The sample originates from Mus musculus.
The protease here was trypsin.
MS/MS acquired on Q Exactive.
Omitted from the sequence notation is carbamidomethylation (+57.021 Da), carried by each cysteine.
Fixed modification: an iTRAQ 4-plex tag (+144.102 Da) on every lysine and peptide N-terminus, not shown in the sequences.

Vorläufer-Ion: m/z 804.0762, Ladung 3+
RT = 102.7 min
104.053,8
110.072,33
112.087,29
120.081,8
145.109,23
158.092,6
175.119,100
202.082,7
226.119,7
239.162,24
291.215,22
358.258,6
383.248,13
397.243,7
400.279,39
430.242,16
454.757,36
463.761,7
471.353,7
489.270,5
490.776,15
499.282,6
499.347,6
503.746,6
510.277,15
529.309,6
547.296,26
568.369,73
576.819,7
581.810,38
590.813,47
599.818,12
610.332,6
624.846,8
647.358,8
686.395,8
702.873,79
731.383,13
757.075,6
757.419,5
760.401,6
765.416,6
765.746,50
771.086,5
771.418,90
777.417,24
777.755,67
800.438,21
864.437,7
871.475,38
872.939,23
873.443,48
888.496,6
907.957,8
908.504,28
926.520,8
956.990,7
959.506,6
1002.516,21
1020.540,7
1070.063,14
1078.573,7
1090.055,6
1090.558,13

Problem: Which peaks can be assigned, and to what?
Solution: 104.05 = Imm-M | 112.09 = Imm-R-NH3 | 145.11 = whole tag | 158.09 = y1-NH3 | 175.12 = y1 | 202.08 = internal-NS | 226.12 = internal-PQ | 383.25 = b2-NH3 | 397.24 = b6-H3PO4++ | 400.28 = b2 | 454.76 = b7-H3PO4++ | 471.35 = a3 | 499.35 = b3 | 503.75 = b7++ | 510.28 = y9++ | 547.30 = b9-H3PO4++ | 568.37 = b4-H3PO4 | 590.81 = b10-H3PO4++ | 610.33 = y11++ | 647.36 = b11-H3PO4++ | 686.40 = y6-NH3 | 702.87 = y13++ | 771.42 = p-H3PO4+++ | 800.44 = y7-NH3 | 871.48 = y8-NH3 | 872.94 = y16++ | 873.44 = b6-H2O | 888.50 = y8 | 908.50 = b7-H3PO4 | 956.99 = y18-H3PO4++ | 1002.52 = y9-NH3

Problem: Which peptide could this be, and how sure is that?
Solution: VRVS(+79.97)PQDANSLMANGTLTRR 0.99